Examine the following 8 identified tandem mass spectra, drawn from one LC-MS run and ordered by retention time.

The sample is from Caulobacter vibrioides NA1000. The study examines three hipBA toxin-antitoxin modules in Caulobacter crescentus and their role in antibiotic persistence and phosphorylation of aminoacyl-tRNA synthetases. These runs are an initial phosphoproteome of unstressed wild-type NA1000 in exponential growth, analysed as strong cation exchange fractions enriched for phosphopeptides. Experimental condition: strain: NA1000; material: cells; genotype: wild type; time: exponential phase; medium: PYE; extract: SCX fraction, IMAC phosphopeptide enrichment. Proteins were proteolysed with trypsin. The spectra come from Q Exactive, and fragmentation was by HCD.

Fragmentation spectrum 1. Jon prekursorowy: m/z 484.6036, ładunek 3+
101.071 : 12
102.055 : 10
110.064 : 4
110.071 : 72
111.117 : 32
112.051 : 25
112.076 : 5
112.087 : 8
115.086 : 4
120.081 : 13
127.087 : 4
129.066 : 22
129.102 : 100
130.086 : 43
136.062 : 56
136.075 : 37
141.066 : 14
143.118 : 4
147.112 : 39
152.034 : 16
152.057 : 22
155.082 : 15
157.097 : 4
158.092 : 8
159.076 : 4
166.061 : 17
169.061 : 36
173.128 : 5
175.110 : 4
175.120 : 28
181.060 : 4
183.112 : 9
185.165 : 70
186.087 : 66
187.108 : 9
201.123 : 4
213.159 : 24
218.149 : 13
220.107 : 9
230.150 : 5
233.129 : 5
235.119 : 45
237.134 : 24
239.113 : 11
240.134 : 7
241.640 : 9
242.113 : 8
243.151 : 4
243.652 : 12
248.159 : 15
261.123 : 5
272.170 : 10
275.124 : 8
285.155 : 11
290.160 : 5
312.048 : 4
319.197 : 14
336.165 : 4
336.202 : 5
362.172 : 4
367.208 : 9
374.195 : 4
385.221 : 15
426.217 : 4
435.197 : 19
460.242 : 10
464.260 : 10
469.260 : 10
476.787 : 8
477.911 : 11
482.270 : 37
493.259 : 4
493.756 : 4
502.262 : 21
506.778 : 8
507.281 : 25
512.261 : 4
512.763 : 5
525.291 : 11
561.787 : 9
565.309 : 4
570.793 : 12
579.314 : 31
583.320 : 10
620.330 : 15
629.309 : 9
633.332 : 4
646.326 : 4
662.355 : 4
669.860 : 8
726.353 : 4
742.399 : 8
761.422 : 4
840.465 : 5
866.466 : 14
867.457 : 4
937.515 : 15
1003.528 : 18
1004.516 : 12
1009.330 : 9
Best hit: IVVHHSSLPYTAK [very high, 99%]
Matched intensity: 39%
Fragment ions: y1-H2O 129.102 | immonium H 110.071 | a2 185.165 | y1-NH3 130.086 | y1 147.112 | immonium Y 136.075 | y5 579.314 | b2 213.159 | y9++ 502.262 | y9 1003.528 | y11++ 620.330 | y8 866.466 | y3 319.197 | y2 218.149 | y10++ 570.793 | y10-H2O++ 561.787 | y12++ 669.860 | b7-H2O 742.399 | internal-VVH 336.202 | y5++ 290.160 | y2-NH3 201.123 | y9-NH3++ 493.756 | internal-VHH 374.195 | y9-H2O++ 493.259 | y7-H2O 761.422 | internal-PYT 362.172

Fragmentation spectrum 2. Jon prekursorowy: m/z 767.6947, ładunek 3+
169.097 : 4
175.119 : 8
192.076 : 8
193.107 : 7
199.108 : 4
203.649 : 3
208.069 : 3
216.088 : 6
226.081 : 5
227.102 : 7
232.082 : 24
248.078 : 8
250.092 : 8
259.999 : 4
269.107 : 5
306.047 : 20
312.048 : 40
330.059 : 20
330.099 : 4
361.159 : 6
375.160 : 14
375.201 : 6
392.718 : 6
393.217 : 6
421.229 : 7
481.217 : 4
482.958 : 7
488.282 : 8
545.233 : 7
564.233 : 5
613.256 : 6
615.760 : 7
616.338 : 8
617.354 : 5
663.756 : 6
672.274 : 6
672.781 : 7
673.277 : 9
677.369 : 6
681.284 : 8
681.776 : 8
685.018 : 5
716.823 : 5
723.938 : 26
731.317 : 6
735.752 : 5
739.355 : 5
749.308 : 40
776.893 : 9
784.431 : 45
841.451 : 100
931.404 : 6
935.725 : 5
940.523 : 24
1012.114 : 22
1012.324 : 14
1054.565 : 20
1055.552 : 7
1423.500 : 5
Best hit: HMTGHGQPENGTNVGPAQIAER [very high, 99%]
Matched intensity: 51%
Fragment ions: y8 841.451 | y7 784.431 | b7 749.308 | y9 940.523 | y10 1054.565 | b7++ 375.160 | y15++ 776.893 | y4 488.282 | y5 616.338 | b13++ 681.284 | y1 175.119 | b10++ 545.233 | y8++ 421.229 | internal-PE 227.102 | b13-H2O++ iso1 672.781 | y7++ 392.718 | internal-PENGTN 613.256 | y3 375.201 | b13-H2O++ 672.274 | b2 269.107 | b5 564.233 | internal-PE-CO 199.108 | internal-PA 169.097

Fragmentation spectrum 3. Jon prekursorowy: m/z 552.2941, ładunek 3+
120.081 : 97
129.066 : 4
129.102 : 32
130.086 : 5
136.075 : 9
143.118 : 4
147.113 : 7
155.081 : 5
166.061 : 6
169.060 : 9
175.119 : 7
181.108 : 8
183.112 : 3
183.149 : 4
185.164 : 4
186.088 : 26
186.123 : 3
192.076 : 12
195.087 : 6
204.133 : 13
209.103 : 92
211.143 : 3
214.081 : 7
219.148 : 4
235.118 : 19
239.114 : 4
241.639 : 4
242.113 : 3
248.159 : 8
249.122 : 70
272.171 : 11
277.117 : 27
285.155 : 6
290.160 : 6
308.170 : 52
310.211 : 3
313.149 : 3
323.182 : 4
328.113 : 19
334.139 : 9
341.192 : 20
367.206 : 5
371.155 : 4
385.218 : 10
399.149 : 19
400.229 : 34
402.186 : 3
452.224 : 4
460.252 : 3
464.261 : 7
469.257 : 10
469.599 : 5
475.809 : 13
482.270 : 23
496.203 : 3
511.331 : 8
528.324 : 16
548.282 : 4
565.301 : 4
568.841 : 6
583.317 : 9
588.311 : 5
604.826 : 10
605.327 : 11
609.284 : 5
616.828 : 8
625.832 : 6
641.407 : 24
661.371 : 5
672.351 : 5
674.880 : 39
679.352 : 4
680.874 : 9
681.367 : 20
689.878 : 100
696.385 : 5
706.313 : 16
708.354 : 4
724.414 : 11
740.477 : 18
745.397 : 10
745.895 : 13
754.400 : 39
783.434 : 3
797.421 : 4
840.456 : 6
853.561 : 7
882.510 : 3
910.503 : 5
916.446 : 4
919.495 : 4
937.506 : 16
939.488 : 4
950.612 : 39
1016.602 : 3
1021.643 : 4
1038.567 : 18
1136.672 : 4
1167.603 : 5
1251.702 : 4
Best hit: FEGLLRNENLQHGK [very high, 99%]
Matched intensity: 39%
Fragment ions: y12++ 689.878 | immonium F 120.081 | a2 249.122 | y13++ 754.400 | y1-H2O 129.102 | b2 277.117 | y12-NH3++ 681.367 | y3 341.192 | y13-H2O++ iso1 745.895 | y2 204.133 | y10++ iso1 605.327 | y13-H2O++ 745.397 | y10++ 604.826 | b3 334.139 | y12-H2O++ 680.874 | y1 147.113 | y11++ 661.371 | y1-NH3 130.086 | y9++ 548.282 | y6-NH3 679.352 | y3-H2O 323.182 | y5-NH3 565.301 | y4-NH3 452.224 | y2-H2O 186.123 | y12+++ 460.252
Likely interfering peptide: AHVPDDAPIVLKPGAR, 3+, precursor 552.65. Ions: y1 175.119 | b2 209.103 | b3 308.170 | y4 400.229 | y5 528.324 | y6 641.407 | b7 706.313 | y7 740.477 | y8 853.561 | b9 916.446 | y9 950.612 | y10 1021.643 | y11 1136.672 | y12 1251.702

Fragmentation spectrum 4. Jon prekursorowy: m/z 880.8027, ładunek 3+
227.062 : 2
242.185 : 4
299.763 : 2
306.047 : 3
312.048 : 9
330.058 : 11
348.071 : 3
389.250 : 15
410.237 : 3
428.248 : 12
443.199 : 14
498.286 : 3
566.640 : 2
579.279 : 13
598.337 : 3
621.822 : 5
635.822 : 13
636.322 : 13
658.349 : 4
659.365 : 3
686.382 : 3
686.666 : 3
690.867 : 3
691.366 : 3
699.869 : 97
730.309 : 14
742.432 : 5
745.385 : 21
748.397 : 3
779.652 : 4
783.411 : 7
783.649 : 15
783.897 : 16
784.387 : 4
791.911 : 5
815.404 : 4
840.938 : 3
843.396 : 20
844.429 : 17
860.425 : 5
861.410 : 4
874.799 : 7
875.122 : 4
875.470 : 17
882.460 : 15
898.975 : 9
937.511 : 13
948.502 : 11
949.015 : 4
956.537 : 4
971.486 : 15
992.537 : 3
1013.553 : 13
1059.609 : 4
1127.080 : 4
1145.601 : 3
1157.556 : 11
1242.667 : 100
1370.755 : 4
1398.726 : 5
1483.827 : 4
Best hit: RNGDASEIKGELKPSTLVSPGDTIR [very high, 99%]
Matched intensity: 68%
Fragment ions: y12 1242.667 | b13++ 699.869 | y7 745.385 | b8 843.396 | y3 389.250 | b9 971.486 | b4 443.199 | b7 730.309 | b11++ 579.279 | b12++ iso1 636.322 | b12++ 635.822 | internal-EIKG 428.248 | b18++ 948.502 | b11 1157.556 | b17++ 898.975 | parent-H2O+++ 874.799 | b15++ 791.911 | y14++ 742.432 | b13 1398.726 | y6 658.349 | y14 1483.827 | a8 815.404 | internal-IK 242.185 | y13 1370.755 | parent-NH3+++ 875.122 | y11 1145.601 | b13-NH3++ 691.366 | b13-H2O++ 690.867 | b14++ 748.397

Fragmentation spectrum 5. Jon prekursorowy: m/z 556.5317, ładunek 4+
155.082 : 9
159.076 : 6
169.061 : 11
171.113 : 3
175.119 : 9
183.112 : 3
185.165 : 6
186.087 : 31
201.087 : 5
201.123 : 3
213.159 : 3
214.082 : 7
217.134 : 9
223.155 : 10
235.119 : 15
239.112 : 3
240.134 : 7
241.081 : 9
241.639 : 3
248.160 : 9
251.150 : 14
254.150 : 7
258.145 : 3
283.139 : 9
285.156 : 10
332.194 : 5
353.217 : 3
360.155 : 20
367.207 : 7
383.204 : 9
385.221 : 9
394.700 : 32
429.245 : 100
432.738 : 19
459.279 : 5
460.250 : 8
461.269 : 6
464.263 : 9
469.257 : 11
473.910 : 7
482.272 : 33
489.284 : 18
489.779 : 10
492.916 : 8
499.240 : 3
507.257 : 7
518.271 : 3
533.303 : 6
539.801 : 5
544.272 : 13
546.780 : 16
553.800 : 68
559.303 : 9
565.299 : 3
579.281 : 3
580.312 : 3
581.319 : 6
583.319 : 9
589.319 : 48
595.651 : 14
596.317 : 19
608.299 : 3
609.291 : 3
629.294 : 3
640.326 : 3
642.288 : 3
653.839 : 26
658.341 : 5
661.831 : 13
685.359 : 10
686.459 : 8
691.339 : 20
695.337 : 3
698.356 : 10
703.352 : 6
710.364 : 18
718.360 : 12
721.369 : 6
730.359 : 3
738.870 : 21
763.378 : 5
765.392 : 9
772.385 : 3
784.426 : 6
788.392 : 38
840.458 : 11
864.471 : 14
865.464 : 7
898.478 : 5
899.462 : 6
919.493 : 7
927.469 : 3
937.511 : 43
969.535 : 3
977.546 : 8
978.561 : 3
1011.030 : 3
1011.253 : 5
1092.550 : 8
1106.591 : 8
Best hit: HLQRTEVLEAEEPFDPGQK [very high, 99%]
Matched intensity: 50%
Fragment ions: y4 429.245 | b9++ 553.800 | b10++ 589.319 | y7 788.392 | y7++ 394.700 | internal-GQ 186.087 | b11++ 653.839 | y6 691.339 | internal-PFD 360.155 | b7++ 432.738 | b8++ 489.284 | b7 864.471 | b2 251.150 | y5 544.272 | b12++ 718.360 | a2 223.155 | b6++ 383.204 | internal-PG 155.082 | b6 765.392 | internal-PGQ 283.139 | b9 1106.591 | b8 977.546 | internal-VL-CO 185.165 | internal-EA 201.087 | y3 332.194 | b10-H2O++ 580.312 | y2-NH3 258.145 | internal-VL 213.159 | internal-PFDPGQ 642.288

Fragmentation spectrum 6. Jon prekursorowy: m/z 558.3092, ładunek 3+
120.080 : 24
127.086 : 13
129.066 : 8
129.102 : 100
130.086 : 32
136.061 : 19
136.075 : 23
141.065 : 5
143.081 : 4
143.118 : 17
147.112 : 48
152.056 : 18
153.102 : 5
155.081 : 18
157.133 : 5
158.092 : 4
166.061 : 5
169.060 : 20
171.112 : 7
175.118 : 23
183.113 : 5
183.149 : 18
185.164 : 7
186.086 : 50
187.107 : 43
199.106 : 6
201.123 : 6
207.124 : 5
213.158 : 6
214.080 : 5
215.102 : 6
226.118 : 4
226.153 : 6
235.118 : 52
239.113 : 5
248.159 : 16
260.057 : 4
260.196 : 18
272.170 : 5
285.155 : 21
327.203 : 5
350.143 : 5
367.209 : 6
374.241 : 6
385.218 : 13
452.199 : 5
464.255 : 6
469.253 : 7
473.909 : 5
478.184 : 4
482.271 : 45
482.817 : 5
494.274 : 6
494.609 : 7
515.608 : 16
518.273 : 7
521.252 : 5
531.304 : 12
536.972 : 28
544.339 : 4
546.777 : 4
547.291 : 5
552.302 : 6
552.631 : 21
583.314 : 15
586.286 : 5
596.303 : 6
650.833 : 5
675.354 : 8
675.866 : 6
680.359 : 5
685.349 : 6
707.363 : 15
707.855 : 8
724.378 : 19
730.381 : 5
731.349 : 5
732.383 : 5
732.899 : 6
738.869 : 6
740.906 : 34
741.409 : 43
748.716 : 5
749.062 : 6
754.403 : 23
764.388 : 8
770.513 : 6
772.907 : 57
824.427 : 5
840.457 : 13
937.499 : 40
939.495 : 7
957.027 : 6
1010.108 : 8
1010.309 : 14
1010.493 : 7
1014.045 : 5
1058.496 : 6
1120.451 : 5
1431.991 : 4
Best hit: KPGM[Oxidation]SRDDLLGINLK [very high, 99%]
Matched intensity: 35%
Fragment ions: y1-H2O 129.102 | y14++ 772.907 | y1 147.112 | y14-CH4SO++ iso1 741.409 | y14-CH4SO++ 740.906 | y1-NH3 130.086 | parent-CH4SO+++ 536.972 | parent-NH3+++ 552.631 | y13++ 724.378 | y2 260.196 | y14+++ 515.608 | b13++ 707.363 | y14-NH3++ 764.388 | y7 770.513 | y3 374.241 | b2 226.153 | parent-H2O+++ 552.302 | b8++ 452.199 | y5 544.339

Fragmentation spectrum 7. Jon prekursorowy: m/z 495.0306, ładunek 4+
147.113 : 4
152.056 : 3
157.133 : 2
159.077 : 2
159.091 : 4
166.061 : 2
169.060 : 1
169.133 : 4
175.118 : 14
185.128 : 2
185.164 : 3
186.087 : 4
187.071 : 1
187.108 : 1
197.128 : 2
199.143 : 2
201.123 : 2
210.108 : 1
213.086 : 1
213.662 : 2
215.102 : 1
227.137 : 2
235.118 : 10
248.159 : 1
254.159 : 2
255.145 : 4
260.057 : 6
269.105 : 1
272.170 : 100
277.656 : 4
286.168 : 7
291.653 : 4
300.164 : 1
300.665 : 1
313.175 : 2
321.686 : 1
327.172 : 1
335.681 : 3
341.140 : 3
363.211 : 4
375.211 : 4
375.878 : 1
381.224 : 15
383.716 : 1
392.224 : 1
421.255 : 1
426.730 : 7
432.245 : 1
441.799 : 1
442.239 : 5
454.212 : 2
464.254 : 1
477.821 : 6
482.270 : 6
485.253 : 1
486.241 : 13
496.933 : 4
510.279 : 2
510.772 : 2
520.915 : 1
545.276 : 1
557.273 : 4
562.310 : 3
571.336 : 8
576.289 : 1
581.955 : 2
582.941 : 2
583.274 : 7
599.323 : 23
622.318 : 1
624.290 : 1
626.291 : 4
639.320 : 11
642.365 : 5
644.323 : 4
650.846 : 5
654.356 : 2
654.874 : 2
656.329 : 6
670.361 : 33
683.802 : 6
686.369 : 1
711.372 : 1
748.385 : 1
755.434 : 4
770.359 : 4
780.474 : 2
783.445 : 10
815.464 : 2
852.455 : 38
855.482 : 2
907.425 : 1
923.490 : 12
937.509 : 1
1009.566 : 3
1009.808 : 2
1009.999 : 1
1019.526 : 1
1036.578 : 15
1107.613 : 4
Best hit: ARGSNLALAPVVDVARDPR [high, 90%]
Matched intensity: 46%
Fragment ions: y2 272.170 | b7 670.361 | b6 599.323 | y1 175.118 | b5 486.241 | b8 783.445 | a7 642.365 | internal-DVAR 442.239 | b6-NH3++ 291.653 | y2-NH3 255.145 | internal-PV-CO 169.133 | y10+++ 375.211 | y10++ 562.310 | b7++ 335.681 | internal-LA-CO 157.133 | internal-LA 185.128 | y2-H2O 254.159 | internal-PV 197.128 | internal-VV 199.143 | internal-DP 213.086 | internal-VD 215.102 | b8++ 392.224 | b6++ 300.164 | b8-NH3++ 383.716 | b7-NH3++ 327.172 | internal-VD-CO 187.108 | y8++ 464.254

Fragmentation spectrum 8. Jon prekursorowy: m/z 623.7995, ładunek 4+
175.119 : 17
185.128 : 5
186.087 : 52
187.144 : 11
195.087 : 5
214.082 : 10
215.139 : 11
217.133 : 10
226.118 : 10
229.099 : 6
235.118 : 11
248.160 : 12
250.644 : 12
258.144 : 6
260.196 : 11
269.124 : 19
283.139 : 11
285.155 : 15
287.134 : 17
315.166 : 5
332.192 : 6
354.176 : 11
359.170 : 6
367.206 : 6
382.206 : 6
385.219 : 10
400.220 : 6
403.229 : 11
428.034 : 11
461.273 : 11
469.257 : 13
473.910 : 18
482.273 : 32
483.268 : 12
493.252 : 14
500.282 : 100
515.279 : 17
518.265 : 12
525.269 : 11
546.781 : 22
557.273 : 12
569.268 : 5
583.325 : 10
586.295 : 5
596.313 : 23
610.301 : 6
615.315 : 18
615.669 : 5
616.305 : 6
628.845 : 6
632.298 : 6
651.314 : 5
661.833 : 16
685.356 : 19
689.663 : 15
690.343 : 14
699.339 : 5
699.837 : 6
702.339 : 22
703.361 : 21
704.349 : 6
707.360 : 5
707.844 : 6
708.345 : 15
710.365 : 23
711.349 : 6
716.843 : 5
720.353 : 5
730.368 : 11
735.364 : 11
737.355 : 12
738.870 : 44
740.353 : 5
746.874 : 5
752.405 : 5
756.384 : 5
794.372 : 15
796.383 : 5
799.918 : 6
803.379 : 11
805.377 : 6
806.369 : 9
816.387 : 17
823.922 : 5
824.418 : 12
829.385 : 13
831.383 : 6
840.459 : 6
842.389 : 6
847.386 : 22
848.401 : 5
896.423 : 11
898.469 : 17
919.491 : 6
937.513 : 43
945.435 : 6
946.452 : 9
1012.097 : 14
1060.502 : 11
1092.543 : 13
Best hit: ANTLWPAMHHTTAPFNSDPANAK [very high, 99%]
Matched intensity: 32%
Fragment ions: y5 500.282 | b2 186.087 | y7 702.339 | b3-H2O 269.124 | y6 615.315 | b3 287.134 | y8 816.387 | y5++ 250.644 | y11-H2O++ 557.273 | b7-NH3 737.355 | internal-PANA 354.176 | y17-H2O++ 896.423 | internal-PAN 283.139 | y10 1060.502 | y4 403.229 | y4-H2O 385.219 | y3 332.192 | y9-H2O 945.435 | b4 400.220 | b4-H2O 382.206 | b13-H2O++ 707.844 | internal-PFN 359.170 | y3-NH3 315.166 | b13++ 716.843 | b5-NH3 569.268 | b5 586.295